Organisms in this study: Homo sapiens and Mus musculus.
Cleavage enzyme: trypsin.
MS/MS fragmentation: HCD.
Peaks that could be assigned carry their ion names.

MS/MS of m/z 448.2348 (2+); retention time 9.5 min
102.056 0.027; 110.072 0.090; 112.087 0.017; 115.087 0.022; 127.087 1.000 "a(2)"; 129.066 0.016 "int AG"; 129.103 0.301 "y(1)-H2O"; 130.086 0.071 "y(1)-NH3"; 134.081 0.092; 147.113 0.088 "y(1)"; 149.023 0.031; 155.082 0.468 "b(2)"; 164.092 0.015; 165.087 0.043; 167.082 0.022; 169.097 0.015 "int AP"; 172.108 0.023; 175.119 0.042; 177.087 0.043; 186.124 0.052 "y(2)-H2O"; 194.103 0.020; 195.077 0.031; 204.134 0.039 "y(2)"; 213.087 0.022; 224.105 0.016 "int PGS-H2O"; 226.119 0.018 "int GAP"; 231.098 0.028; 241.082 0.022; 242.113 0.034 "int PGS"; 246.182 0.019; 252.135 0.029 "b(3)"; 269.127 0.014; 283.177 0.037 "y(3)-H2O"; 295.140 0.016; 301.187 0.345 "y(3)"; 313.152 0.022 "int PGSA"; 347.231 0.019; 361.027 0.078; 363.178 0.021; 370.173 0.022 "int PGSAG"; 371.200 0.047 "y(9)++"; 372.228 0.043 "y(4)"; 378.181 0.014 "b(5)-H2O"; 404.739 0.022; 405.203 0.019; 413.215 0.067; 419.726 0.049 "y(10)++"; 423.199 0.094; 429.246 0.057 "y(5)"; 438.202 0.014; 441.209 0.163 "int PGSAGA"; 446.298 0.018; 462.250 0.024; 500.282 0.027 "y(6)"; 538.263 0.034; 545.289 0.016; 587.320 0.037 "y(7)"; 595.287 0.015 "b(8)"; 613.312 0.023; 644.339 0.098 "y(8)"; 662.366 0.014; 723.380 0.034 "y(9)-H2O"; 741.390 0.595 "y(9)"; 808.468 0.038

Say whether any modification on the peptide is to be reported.
No modification to report.

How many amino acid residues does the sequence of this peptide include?
A total of 11 residues.

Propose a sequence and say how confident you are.
GPPGSAGAPGK
Estimated confidence: firm
Runners-up: nothing close

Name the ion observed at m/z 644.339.
The identity of the m/z 644.339 peak is y(8): the last 8 residues (GSAGAPGK), charge 1+.

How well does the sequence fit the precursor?
Since the calculated m/z is 448.2352, the error works out to -1.0 ppm.

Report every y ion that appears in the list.
y1, y2, y3, y4, y5, y6, y7, y8, y9 and y10.